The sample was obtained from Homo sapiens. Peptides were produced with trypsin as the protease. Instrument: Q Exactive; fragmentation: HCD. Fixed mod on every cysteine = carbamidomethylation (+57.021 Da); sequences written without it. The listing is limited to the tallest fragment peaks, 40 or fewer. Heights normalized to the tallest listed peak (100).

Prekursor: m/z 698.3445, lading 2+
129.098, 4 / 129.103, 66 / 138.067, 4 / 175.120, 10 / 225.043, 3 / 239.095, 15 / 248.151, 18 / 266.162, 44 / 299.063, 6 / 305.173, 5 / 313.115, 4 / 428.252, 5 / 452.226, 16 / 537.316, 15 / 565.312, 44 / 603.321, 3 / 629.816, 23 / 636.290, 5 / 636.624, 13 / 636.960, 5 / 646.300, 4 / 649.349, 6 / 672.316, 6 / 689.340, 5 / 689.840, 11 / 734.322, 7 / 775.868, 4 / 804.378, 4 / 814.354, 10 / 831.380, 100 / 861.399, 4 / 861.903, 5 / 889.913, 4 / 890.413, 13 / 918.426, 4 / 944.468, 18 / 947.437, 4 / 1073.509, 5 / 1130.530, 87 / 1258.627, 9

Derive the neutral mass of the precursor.
Evaluating 2 × (m/z − 1.00728) gives 1394.674 Da.

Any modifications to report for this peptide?
No modification to report.

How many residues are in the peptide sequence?
Length: 12 residues.

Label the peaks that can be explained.
175.120 [y(1)] | 248.151 [b(2)-H2O] | 266.162 [b(2)] | 305.173 [b(3)-H2O] | 428.252 [KGEL internal] | 452.226 [b(4)] | 537.316 [a(5)] | 565.312 [b(5)] | 629.816 [y(11)++] | 689.340 [precursor-H2O++] | 734.322 [y(6)] | 814.354 [y(7)-NH3] | 831.380 [y(7)] | 944.468 [y(8)] | 1073.509 [y(9)] | 1130.530 [y(10)] | 1258.627 [y(11)]

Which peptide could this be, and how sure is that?
  HKGELPPSSCQR, probability 99%